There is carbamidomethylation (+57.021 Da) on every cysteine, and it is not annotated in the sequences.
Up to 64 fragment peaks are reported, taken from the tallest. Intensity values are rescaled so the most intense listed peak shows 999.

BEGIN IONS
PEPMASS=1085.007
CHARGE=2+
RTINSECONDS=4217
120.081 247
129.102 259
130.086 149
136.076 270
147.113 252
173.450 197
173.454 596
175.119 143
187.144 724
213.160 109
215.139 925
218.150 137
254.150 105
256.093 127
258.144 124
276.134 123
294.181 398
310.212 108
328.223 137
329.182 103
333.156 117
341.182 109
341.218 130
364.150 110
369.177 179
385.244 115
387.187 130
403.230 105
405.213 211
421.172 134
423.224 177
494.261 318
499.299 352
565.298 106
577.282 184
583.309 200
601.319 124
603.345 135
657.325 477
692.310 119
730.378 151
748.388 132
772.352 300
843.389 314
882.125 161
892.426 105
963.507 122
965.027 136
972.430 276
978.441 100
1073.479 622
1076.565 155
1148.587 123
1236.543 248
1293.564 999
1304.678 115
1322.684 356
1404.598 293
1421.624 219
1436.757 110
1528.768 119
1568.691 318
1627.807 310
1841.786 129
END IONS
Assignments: 120.08 = immonium F, 129.10 = y1-H2O, 130.09 = y1-NH3, 136.08 = immonium Y, 147.11 = y1, 187.14 = a2, 215.14 = b2, 258.14 = LGS internal, 276.13 = FQ internal, 294.18 = y2, 310.21 = b3-H2O, 328.22 = b3, 333.16 = FQG internal, 364.15 = SEF internal, 385.24 = b4, 387.19 = LGSE internal, 405.21 = y3-H2O, 421.17 = GSEF internal, 423.22 = y3, 494.26 = y4, 583.31 = b6-H2O, 601.32 = b6, 657.33 = y5, 730.38 = b7-H2O, 748.39 = b7, 772.35 = y6, 843.39 = y7, 972.43 = y8, 1073.48 = y9, 1236.54 = y10, 1293.56 = y11, 1404.60 = y12-NH3, 1421.62 = y12, 1568.69 = y13, 1841.79 = y16
Putative peptide: TLLGSEFQGYTEADYAEFK
Reliability: almost certain, 99%
Next best: n/a
Elemental formula: C99H141N21O34 | Theoretical neutral mass: 2167.9950 Da | Share of listed intensity explained: 67% | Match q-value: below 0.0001 | From protein: CRISPR-associated protein Cas7 (SMUL_1142, A0AA86DXU5) | Residues: 190-208 | Neutral mass: 2167.999 Da | Order not fixed by the main ion series: T1-L2, S5-E6
Apparently also in the isolation window: LVQAEVSHANILSIDTEEAK, charge 2, m/z 1084.06; its peaks: 213.16 = b2, 218.15 = y2, 341.22 = b3, 577.28 = y5, 692.31 = y6, 892.43 = y8

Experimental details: Species listed for the study: Sulfurospirillum multivorans and Sulfurospirillum cavolei NBRC 109482. Sample conditions: material: cells; extract: crude extract, short SDS gel cleanup. Peptides were produced with trypsin as the protease. Recorded with HCD fragmentation (instrument: Orbitrap Fusion).